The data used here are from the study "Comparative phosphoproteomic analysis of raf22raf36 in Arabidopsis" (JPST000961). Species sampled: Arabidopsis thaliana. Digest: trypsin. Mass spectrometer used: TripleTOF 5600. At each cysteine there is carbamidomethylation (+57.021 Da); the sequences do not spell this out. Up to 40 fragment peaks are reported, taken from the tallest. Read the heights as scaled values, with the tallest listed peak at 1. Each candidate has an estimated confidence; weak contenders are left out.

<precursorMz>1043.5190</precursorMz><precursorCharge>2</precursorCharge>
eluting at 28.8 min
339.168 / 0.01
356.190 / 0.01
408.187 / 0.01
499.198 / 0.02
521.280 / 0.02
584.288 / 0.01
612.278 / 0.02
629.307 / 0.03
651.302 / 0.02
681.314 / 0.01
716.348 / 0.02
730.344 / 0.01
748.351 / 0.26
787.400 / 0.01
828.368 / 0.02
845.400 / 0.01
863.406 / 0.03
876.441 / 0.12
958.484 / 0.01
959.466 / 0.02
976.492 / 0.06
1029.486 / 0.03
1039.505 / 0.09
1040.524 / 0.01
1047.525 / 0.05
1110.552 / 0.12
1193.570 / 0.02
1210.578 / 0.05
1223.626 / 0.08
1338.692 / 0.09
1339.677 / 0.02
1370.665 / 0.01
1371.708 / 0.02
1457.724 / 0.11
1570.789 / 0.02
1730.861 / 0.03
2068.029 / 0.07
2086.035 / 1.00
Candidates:
1. QVQCISFIAYKPPSFTEA, probability 99%
Mods: only the fixed ones
Calculated mass: 2085.0241 Da
Share of listed intensity explained: 90%
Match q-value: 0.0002
Residues whose order the peaks leave open: Q1-Q3, P13-A18
Identified fragments:
- p, 2086.04
- y(7), 748.35
- y(10), 1110.55
- y(8), 876.44
- y(13), 1457.72
- y(9), 1039.51
- b(11), 1338.69
- y(11), 1223.63
- b(8), 976.49
- b(10), 1210.58
- b(9), 1047.53
- b(5), 629.31
- b(7), 863.41
- y(15), 1730.86
- y(6), 651.30
- b(8)-NH3, 959.47
- b(4)-NH3, 499.20
- b(5)-NH3, 612.28
- b(6), 716.35
- b(10)-NH3, 1193.57
- y(14), 1570.79
- b(7)-H2O, 845.40
- b(3), 356.19
- b(8)-H2O, 958.48
- y(7)-H2O, 730.34
- b(3)-NH3, 339.17